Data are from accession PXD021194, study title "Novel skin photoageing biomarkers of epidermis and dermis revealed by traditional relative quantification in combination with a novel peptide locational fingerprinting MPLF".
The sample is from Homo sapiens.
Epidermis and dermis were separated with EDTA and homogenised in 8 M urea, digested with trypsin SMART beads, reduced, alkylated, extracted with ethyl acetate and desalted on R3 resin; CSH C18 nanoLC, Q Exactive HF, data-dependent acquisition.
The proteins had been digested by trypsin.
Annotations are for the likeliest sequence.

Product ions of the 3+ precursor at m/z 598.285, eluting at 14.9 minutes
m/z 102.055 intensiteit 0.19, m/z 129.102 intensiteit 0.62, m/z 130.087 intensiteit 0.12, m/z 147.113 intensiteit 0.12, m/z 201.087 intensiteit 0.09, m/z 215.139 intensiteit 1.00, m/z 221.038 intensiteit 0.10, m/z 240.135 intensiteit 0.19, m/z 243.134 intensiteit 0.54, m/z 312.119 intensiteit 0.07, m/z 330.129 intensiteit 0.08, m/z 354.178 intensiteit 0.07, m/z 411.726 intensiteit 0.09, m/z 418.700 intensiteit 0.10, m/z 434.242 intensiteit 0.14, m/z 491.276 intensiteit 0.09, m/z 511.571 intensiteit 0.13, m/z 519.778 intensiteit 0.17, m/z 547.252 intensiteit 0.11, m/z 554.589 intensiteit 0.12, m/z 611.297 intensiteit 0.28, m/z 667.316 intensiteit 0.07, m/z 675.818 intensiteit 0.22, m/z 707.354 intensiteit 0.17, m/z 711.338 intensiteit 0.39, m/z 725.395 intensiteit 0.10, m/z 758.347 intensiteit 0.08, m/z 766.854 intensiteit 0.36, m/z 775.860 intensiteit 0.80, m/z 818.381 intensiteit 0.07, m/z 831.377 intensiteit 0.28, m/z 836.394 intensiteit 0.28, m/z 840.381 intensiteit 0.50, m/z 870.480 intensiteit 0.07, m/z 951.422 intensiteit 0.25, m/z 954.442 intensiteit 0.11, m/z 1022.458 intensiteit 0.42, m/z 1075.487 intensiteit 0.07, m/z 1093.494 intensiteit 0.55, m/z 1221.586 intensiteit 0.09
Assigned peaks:
102.055 → E immonium
129.102 → y(1)-H2O
130.087 → y(1)-NH3
147.113 → y(1)
201.087 → internal-EA
215.139 → a(2)
243.134 → b(2)
312.119 → internal-EEA-H2O
330.129 → internal-EEA
354.178 → y(6)++
418.700 → y(7)++
491.276 → y(4)
547.252 → y(10)++
611.297 → y(11)++
675.818 → y(12)++
707.354 → y(6)
711.338 → y(13)++
758.347 → b(14)++
766.854 → y(14)-H2O++
775.860 → y(14)++
818.381 → y(7)-H2O
831.377 → y(15)-H2O++
836.394 → y(7)
840.381 → y(15)++
951.422 → y(8)
1022.458 → y(9)
1075.487 → y(10)-H2O
1093.494 → y(10)
1221.586 → y(11)
Proposed peptide: LEEAEKAADESERGMK (99%)
Theoretical neutral mass: 1791.8309 Da
Observed mass: 1791.833 Da
Order taken from the database: S11-E12, R13-G14